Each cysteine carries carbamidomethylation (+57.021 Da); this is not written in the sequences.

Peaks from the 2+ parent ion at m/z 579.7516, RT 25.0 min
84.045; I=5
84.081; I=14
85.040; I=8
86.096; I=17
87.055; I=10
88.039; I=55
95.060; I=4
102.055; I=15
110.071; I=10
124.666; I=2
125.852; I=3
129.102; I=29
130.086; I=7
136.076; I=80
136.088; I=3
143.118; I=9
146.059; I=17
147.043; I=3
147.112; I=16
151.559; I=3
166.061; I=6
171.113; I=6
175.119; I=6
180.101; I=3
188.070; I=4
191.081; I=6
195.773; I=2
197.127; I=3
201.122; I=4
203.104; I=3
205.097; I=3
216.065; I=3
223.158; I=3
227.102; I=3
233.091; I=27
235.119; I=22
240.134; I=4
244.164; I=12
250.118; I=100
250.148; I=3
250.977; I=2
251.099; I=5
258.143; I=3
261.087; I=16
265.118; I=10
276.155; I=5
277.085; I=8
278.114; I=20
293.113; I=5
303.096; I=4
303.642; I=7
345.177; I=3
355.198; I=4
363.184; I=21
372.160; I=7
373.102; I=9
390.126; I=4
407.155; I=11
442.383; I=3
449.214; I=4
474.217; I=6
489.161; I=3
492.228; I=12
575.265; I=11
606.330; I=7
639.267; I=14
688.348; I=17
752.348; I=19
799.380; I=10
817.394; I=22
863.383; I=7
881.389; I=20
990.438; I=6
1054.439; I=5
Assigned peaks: y1 at 147.112; y2 at 276.155; y3 at 363.184; y4 at 492.228; y5 at 639.267; y6 at 752.348; y7 at 881.389; b2 at 278.114; b3 at 407.155; y1-H2O at 129.102; y1-NH3 at 130.086; y2-H2O at 258.143; y3-H2O at 345.177; y4-H2O at 474.217; y5-CH4SO at 575.265; y6-CH4SO at 688.348; y7-CH4SO at 817.394; y7-H2O at 863.383; b2-NH3 at 261.087; b3-NH3 at 390.126; a1 at 87.055; a2 at 250.118; int YE-CO at 265.118; int M[+15.9949]E at 277.085; int YE at 293.113; imm. E-H2O at 84.045; imm. K-NH3 at 84.081; imm. L/I at 86.096; imm. E at 102.055; imm. Y at 136.076
Candidate sequences: {"NYELM[+15.9949]ESEK": "confident"}
Chemical formula: C48H75N11O20S
Calculated mass: 1157.4911 Da
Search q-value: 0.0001
From protein: Erlin-2 (ERLIN2, O94905)
Protein positions: 182-190
Taxon: Homo sapiens
Order not fixed by the main ion series: N1-Y2

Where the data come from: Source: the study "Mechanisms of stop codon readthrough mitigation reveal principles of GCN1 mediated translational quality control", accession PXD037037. The study covers Caenorhabditis elegans and Homo sapiens. Peptides were generated by digestion with trypsin. Recorded with HCD fragmentation (instrument: Q Exactive HF).